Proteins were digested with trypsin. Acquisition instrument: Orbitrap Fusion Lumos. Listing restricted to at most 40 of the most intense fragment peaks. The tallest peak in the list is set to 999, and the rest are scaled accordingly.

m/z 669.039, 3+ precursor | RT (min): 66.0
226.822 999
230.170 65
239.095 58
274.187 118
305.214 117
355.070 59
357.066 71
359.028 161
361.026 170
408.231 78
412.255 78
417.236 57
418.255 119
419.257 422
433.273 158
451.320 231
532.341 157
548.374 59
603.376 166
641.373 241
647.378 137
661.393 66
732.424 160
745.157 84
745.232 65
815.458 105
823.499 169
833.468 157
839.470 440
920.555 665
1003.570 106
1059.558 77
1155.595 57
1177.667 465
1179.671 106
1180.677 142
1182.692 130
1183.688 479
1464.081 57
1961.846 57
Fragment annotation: y(6) = 641.373, y(8) +PT = 839.470, y(10) +GY = 1059.558, b(1) +(+304.21)-Q = 433.273, b(2) +V = 532.341, b(3) +A = 603.376, b(4) +E = 732.424, b(5) +T = 833.468, b(7) +IG = 1003.570, b(5)-H2O = 815.458, tag ion = 305.214
Putative IDs:
- (+304.21)-QVAETIGYPTPNLAAR (0.99)
PTMs: a TMTpro tag on the N-terminus; Monoisotopic mass: 2004.0965 Da; Share of listed intensity explained: 26%; Backbone bonds with an ion: 9 of 15; Precursor neutral mass: 2004.095 Da; Order taken from the database: P9-T10, P11-R16